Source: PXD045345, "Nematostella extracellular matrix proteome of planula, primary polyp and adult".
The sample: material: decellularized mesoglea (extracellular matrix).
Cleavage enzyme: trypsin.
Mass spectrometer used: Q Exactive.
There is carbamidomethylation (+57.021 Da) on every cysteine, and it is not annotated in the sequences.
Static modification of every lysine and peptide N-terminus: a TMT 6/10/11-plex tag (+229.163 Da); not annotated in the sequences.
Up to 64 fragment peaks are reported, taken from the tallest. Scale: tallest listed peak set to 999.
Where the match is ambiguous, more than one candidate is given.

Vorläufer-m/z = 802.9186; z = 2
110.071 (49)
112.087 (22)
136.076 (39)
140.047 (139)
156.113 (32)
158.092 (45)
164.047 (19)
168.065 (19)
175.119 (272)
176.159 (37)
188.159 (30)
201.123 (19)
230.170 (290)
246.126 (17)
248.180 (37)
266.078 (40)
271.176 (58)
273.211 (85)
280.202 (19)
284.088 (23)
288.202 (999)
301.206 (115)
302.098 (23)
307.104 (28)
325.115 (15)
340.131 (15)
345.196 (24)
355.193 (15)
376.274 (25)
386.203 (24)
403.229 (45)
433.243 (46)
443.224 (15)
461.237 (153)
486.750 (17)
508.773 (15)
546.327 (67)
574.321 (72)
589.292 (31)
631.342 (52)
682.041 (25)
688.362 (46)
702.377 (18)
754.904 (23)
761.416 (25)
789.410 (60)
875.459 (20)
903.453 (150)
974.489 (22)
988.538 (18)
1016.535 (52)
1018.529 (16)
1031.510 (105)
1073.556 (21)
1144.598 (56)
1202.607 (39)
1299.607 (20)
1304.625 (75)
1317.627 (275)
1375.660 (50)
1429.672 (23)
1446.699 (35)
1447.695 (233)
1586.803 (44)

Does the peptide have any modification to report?
None.

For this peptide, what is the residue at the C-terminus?
R, arginine.

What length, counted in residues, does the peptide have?
Number of residues: 13.

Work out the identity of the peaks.
| m/z | ion |
|---|---|
| 175.119 | y1 +R |
| 288.202 | y2 +I |
| 403.229 | y3 +D |
| 589.292 | y5 +GE |
| 702.377 | y6 +I |
| 974.489 | y9 +GTN |
| 1031.510 | y10 +G |
| 1144.598 | y11 +I |
| 1304.625 | y12 +C |
| 301.206 | b1 +A |
| 461.237 | b2 +C |
| 574.321 | b3 +I |
| 631.342 | b4 +G |
| 688.362 | b5 +G |
| 789.410 | b6 +T |
| 903.453 | b7 +N |
| 1016.535 | b8 +I |
| 1073.556 | b9 +G |
| 1202.607 | b10 +E |
| 1317.627 | b11 +D |
| 158.092 | y1-17 |
| 271.176 | y2-17 |
| 386.203 | y3-17 |
| 443.224 | b2-18 |
| 1299.607 | b11-18 |
| 273.211 | a1 |
| 433.243 | a2 |
| 546.327 | a3 |
| 761.416 | a6 |
| 875.459 | a7 |
| 988.538 | a8 |
| 284.088 | int(GED-18) |
| 302.098 | int(GED) |
| 112.087 | R-17 immonium |
| 230.170 | whole tag |

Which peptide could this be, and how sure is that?
ACIGGTNIGEDIR (prob. 0.99)

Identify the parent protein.
RNA helicase (NEMVEDRAFT_v1g236387, A7RIU5), residues 135 to 147.

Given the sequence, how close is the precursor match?
Theoretical m/z = 802.9168, thus error = +2.2 ppm.

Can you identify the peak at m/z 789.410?
The signal at m/z 789.410 is annotated b6: the first 6 residues (ACIGGT), charge 1+.

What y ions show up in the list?
y1, y2, y3, y5, y6, y9, y10, y11 and y12.